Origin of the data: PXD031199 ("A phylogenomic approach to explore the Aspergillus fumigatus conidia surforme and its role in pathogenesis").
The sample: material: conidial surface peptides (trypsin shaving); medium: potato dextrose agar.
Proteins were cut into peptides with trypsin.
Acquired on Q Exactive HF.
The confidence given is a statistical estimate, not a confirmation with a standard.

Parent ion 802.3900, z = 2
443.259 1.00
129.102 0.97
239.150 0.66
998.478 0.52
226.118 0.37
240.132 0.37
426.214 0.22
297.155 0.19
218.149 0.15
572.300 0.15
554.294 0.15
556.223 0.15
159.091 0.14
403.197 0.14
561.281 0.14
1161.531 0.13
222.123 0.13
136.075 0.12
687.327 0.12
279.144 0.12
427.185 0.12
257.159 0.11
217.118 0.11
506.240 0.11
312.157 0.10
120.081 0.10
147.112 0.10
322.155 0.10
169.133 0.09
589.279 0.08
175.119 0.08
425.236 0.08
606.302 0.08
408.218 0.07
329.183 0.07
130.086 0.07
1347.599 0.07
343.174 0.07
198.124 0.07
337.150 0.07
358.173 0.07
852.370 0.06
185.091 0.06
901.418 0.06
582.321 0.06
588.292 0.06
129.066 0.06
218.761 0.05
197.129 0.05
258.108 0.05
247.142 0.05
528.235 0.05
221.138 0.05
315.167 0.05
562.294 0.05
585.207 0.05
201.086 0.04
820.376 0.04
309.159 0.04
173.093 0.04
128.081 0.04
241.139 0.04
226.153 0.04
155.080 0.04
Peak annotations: 147.112 is y1, 218.149 is y2, 443.259 is y4, 572.300 is y5, 687.327 is y6, 901.418 is y8, 998.478 is y9, 257.159 is b2, 606.302 is b4, 129.102 is y1-H2O, 130.086 is y1-NH3, 329.183 is y3-NH3, 554.294 is y5-H2O, 239.150 is b2-H2O, 240.132 is b2-NH3, 426.214 is b3-NH3, 588.292 is b4-H2O, 589.279 is b4-NH3, 169.133 is internal PV-CO, 197.129 is internal PV, 198.124 is internal PQ-CO, 226.118 is internal PQ, 297.155 is internal PQA, 556.223 is internal PVDDE, 136.075 is Y immonium, 159.091 is W immonium
ID: QKWYPVDDEPQAK
Confidence in the match: 99%
Mods: none
Calculated monoisotopic mass: 1602.7678 Da
Cleavages seen: 8 of 12
From protein: 60S ribosomal protein L6-B (ALT_8142, A0AAN4TDR9)
Position in protein: 25-37
Neutral mass: 1602.765 Da
Residues the ladder does not order: Q1-K2, W3-Y4, V6-D7, P10-Q11